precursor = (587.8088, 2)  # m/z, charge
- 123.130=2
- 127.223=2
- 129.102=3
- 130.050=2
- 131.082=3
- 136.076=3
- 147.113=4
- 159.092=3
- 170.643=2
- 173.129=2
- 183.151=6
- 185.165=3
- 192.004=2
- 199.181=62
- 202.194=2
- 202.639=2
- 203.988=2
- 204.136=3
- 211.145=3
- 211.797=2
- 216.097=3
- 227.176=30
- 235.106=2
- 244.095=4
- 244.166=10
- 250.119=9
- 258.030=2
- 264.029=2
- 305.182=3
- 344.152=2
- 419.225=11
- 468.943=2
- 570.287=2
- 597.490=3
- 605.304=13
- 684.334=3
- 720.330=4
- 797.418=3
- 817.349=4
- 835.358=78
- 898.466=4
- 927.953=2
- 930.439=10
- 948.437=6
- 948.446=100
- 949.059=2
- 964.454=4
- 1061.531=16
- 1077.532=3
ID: ILLN(deam)DWNTGK, confident, 99%
Modifications: deamidation on N4
Molecular formula: C53H83N13O17
Mass error: +0.0 ppm
Matched intensity: 77%
Cleavages seen: 9 of 9
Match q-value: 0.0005
Order not shown by the fragments: none
Fragment ions: [(129.102, "y_1-H2O"), (147.113, "y_1"), (159.092, "immonium W"), (199.181, "a_2"), (204.136, "y_2"), (216.097, "internal-NT"), (227.176, "b_2"), (305.182, "y_3"), (419.225, "y_4"), (605.304, "y_5"), (720.330, "y_6"), (817.349, "y_7-H2O"), (835.358, "y_7"), (930.439, "y_8-H2O"), (948.446, "y_8"), (1061.531, "y_9")]

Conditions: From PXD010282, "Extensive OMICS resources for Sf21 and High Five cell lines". The study covers Spodoptera frugiperda and Trichoplusia ni. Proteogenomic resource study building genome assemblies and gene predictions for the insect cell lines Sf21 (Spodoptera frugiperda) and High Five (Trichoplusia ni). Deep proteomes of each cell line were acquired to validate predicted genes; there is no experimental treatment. Proteolysis: trypsin. The peak lists were processed by MaxQuant, which moves fragments of known charge to their 1+ m/z.